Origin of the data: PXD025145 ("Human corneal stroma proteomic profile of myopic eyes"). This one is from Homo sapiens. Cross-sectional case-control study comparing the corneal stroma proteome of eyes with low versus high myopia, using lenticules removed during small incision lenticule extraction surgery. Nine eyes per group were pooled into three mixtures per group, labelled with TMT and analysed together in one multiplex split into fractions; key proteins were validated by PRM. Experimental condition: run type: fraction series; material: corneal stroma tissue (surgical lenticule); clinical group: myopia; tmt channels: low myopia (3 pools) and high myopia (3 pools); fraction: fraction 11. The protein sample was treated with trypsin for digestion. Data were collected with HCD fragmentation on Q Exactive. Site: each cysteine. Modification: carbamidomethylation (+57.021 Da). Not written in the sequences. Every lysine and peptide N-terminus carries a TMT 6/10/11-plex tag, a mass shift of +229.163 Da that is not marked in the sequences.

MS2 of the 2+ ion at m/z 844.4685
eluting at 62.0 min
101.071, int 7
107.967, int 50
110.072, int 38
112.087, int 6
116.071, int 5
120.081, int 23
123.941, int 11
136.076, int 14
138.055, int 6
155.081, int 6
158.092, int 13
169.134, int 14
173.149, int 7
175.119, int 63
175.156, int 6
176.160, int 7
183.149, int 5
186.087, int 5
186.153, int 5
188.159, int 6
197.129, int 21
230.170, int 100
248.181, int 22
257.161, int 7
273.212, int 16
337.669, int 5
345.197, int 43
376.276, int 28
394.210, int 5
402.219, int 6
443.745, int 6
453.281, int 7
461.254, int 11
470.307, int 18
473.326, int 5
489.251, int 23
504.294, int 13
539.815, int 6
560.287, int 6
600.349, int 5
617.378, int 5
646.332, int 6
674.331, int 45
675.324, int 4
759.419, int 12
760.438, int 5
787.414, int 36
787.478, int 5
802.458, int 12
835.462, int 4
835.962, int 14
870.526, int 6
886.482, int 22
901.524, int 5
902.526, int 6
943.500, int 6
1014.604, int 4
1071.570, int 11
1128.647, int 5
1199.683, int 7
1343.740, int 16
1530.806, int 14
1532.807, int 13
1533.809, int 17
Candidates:
1) DGSANLVGQFPVVR (0.99)
Modifications: only the fixed ones
Formula: C72[13C]4H123N20[15N]O22
Mass error: -1.9 ppm
Intensity explained: 63%
Backbone bonds with an ion: 11 of 13
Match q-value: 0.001
From protein: Collagen alpha-3(VI) chain (COL6A3, P12111)
Protein positions: 843-856
Peaks accounted for:
immonium Q 101.071
immonium R-NH3 112.087
immonium F 120.081
y1-NH3 158.092
int PV-CO 169.134
y1 175.119
int AN 186.087
int PV 197.129
whole tag 230.170
y2-NH3 257.161
b1 345.197
b2 402.219
y4-NH3 453.281
a3 461.254
y4 470.307
b3 489.251
b4 560.287
y11^2+ 600.349
y5 617.378
a5 646.332
b5 674.331
a6 759.419
b6 787.414
y7 802.458
prec-H2O^2+ 835.462
prec-NH3^2+ 835.962
b7 886.482
y8 901.524
b8 943.500
y9 1014.604
b9 1071.570
y10 1128.647
y11 1199.683
y13 1343.740